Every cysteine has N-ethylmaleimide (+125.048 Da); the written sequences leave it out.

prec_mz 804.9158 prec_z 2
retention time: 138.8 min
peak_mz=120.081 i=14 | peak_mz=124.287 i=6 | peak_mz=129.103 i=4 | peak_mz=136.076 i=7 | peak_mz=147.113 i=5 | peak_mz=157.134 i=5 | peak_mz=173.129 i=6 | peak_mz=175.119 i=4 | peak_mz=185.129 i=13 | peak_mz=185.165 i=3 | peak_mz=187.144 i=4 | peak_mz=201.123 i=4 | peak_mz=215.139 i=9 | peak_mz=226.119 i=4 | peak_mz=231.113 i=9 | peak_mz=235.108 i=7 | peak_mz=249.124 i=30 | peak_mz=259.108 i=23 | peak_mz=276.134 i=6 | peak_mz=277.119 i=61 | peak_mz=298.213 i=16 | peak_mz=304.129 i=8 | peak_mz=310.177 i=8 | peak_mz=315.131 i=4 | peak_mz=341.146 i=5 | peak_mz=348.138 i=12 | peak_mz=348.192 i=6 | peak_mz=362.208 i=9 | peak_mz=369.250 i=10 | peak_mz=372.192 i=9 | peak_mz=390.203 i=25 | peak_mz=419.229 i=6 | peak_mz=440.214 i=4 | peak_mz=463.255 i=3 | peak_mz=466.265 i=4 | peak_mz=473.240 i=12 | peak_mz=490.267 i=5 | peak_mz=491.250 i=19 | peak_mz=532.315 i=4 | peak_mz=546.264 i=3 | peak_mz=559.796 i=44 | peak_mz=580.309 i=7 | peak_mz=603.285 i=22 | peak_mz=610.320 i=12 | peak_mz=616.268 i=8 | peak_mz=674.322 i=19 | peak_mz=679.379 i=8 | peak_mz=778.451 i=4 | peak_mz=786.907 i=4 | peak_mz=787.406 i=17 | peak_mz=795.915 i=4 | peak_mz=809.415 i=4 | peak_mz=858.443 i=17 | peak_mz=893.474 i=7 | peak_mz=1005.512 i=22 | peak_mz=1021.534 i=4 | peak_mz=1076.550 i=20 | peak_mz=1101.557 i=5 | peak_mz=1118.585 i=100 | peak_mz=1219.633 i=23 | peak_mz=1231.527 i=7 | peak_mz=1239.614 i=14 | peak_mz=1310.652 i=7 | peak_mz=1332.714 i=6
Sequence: (+42.01)-SFLTPQDVVNGVYK, leaning
Neutral mass: 1607.817 Da
Labelled peaks: 147.11 = y1 | 310.18 = y2 | 466.27 = y4 | 580.31 = y5 | 679.38 = y6 | 778.45 = y7 | 893.47 = y8 | 1021.53 = y9 | 1118.59 = y10 | 559.80 = y10^2 | 1219.63 = y11 | 610.32 = y11^2 | 1332.71 = y12 | 277.12 = b2 | 390.20 = b3 | 491.25 = b4 | 129.10 = y1-18 | 1101.56 = y10-17 | 259.11 = b2-18 | 372.19 = b3-18 | 473.24 = b4-18 | 249.12 = a2 | 362.21 = a3 | 463.26 = a4 | 795.92 = prec-18^2 | 187.14 = int(LT-28) | 215.14 = int(LT) | 226.12 = int(PQ) | 341.15 = int(PQD) | 440.21 = int(PQDV) | 120.08 = imm F | 136.08 = imm Y

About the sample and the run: Species sampled: Drosophila melanogaster. Conditions of this sample: strain: S2R+; material: cells; silac mix: Hakai knockdown (heavy) vs lacZ control knockdown (light), forward. Digestion was done with trypsin. The measurements used Q Exactive Plus as the mass spectrometer and HCD for fragmentation.